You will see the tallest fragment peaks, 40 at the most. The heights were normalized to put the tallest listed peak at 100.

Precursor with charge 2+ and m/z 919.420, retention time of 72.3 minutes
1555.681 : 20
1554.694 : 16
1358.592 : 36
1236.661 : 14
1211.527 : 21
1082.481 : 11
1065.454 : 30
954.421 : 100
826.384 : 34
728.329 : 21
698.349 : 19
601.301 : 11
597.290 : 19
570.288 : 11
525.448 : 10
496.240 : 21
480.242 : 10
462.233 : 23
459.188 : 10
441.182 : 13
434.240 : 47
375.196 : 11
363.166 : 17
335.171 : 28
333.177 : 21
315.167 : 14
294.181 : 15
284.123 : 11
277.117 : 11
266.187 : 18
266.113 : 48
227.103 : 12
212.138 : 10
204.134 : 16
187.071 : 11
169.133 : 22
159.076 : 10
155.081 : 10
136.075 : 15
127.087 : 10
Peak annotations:
127.087: internal GP-CO
136.075: imm. Y
155.081: internal GP
159.076: a2
187.071: b2
227.103: internal PE
266.113: b3-H2O
277.117: internal FE
284.123: b3
294.181: internal PPV
315.167: y2-H2O
333.177: y2
363.166: b4-H2O
459.188: internal PEMT
462.233: b5-H2O
480.242: b5
496.240: y3
570.288: internal PPVFE
597.290: y4
601.301: internal PVFEQ
698.349: internal PPVFEQ
728.329: y5
826.384: y13 2+
954.421: y7
1065.454: y8-NH3
1082.481: y8
1211.527: y9
1358.592: y10
1554.694: y12
Peptide matches:
1. EGPPVFEQPEMTYE[+57.0215]K 0.40
2. EGPPVFEQPEMTYEK[+57.0215] 0.35
The fragments leave the site open.
Neutral mass: 1836.825 Da

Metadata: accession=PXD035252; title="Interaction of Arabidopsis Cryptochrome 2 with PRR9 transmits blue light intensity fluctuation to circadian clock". Species: Arabidopsis thaliana. Sample conditions: genotype: PRR9:PRR9-GFP transgenic; material: seedlings; treatment: blue light 40 µmol m-2 s-1; time: 5 h blue light from ZT0 (ZT5); medium: MS medium with 3% sucrose; extract: GFP-Trap immunoprecipitation of PRR9-GFP, on-bead trypsin digest. Proteins were digested with trypsin. Acquisition details: instrument Orbitrap Fusion Lumos, fragmentation HCD.